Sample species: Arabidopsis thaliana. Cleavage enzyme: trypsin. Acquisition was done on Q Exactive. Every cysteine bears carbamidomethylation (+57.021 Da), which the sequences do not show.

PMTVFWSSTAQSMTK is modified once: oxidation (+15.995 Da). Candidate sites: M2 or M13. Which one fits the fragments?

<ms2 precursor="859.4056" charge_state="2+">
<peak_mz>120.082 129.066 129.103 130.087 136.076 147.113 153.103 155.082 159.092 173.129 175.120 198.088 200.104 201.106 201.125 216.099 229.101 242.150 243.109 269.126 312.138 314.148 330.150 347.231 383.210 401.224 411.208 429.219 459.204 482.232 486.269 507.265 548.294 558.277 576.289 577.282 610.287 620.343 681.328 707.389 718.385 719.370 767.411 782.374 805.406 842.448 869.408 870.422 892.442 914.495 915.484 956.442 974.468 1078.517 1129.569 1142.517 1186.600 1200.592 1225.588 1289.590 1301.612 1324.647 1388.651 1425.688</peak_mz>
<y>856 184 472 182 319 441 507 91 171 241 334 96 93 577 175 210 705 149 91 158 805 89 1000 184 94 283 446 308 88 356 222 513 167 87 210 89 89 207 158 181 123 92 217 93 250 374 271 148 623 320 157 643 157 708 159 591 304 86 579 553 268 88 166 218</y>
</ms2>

Judged by b2 at 229.101, b3 at 330.150 and y9 at 956.442, the fit is to M13 and not to M2. Modified at M13: PMTVFWSSTAQSM[Oxidation]TK.

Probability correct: 99%
Ions assigned: Imm-F = 120.082 | y1-H2O = 129.103 | y1-NH3 = 130.087 | y1 = 147.113 | Imm-W = 159.092 | int(TV-CO) = 173.129 | int(QS-H2O) = 198.088 | int(AQ) = 200.104 | a2 = 201.106 | int(TV) = 201.125 | int(QS) = 216.099 | b2 = 229.101 | b3-H2O = 312.138 | b3 = 330.150 | a4 = 401.224 | b4-H2O = 411.208 | b4 = 429.219 | y4 = 482.232 | a5 = 548.294 | b5-H2O = 558.277 | b5 = 576.289 | y5 = 610.287 | y6 = 681.328 | y7 = 782.374 | y8-CH4SO = 805.406 | y8 = 869.408 | y9-CH4SO = 892.442 | y9 = 956.442 | y10-CH4SO = 1078.517 | y10 = 1142.517 | y11-CH4SO = 1225.588 | y11 = 1289.590 | y12 = 1388.651